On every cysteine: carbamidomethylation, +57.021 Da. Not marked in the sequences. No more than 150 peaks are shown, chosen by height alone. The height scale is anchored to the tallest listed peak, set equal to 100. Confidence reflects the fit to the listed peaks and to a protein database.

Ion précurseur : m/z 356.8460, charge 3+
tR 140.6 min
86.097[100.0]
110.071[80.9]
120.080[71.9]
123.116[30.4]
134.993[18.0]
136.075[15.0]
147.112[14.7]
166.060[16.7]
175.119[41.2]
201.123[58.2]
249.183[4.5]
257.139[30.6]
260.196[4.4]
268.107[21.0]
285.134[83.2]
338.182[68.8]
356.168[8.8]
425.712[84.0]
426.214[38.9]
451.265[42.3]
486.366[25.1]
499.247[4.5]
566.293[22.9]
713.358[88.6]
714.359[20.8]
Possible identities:
#1 AFHFDLYR	confident
Molecular formula: C52H69N13O12; Bond coverage: 7 of 7; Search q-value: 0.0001; Protein: tRNA threonylcarbamoyladenosine biosynthesis protein TsaE (tsaE, Q88DC9); Location: 76-83; Protein's organism: Pseudomonas putida; Order not fixed by the main ion series: none
Identified fragments:
imm(L/I): 86.097
y5: 713.358
y6^2: 425.712
internal FH: 285.134
imm(H): 110.071
imm(F): 120.080
y2: 338.182
y3: 451.265
y1: 175.119
y6^2 isotope: 426.214
internal FH-CO: 257.139
y4: 566.293
y5 isotope: 714.359
imm(Y): 136.075
y7^2: 499.247

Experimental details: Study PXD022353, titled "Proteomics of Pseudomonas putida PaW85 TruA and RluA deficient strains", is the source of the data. Source organism: Pseudomonas putida KT2440. The sample: strain: PaW85 (KT2440 isogenic); material: whole cells; genotype: rluA deletion; medium: M9 glucose + casamino acids; time: mid-log phase. Proteins were proteolysed with trypsin. Data were collected on LTQ Orbitrap XL.